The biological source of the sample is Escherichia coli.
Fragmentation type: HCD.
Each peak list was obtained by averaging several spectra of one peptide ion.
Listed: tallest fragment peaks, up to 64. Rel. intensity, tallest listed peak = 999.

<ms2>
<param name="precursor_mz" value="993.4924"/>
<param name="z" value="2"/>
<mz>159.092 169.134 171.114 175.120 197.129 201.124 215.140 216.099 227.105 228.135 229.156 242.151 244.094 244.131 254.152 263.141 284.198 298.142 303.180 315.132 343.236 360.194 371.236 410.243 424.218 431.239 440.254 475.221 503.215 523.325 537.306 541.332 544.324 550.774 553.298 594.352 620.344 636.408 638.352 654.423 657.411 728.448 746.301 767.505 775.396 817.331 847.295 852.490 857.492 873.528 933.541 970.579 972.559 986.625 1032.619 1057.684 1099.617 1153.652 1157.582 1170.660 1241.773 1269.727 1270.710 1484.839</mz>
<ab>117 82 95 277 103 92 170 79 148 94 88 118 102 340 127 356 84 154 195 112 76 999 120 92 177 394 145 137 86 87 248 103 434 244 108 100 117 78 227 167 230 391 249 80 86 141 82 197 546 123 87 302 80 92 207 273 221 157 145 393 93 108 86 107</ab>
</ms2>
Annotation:
175.120: y1 +R
303.180: y2 +Q
431.239: y3 +Q
544.324: y4 +I
657.411: y5 +L
728.448: y6 +A
857.492: y7 +E
970.579: y8 +I
1099.617: y9 +E
1170.660: y10 +A
1269.727: y11 +V
315.132: int. QAD
1270.710: y11 isotope
Top candidate: AQADDSEVAEIEALIQQR (prob. 0.99)
Molecular formula: C82H136N24O33 | Intensity explained: 32% | Stretches of unproven order: A1-E7